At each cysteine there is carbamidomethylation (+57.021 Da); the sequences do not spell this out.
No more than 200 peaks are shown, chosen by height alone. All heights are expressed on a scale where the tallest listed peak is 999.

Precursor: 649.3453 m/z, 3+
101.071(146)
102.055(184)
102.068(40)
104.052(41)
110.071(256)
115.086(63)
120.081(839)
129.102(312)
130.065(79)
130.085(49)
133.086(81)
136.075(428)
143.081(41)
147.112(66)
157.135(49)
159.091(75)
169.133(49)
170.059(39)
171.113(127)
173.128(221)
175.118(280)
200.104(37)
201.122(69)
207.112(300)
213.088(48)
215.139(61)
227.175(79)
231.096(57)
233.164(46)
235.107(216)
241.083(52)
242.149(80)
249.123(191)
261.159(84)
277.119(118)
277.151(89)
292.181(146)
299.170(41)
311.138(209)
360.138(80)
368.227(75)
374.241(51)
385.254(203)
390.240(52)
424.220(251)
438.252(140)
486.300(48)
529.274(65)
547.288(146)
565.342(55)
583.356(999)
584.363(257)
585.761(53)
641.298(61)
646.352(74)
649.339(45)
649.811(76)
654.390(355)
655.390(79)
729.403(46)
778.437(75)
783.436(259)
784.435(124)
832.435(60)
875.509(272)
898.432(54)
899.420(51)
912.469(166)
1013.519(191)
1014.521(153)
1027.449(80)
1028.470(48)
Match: unknown
Precursor neutral mass: 1945.014 Da

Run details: Proteins were cut into peptides with trypsin. What were the spectra measured on? Q Exactive.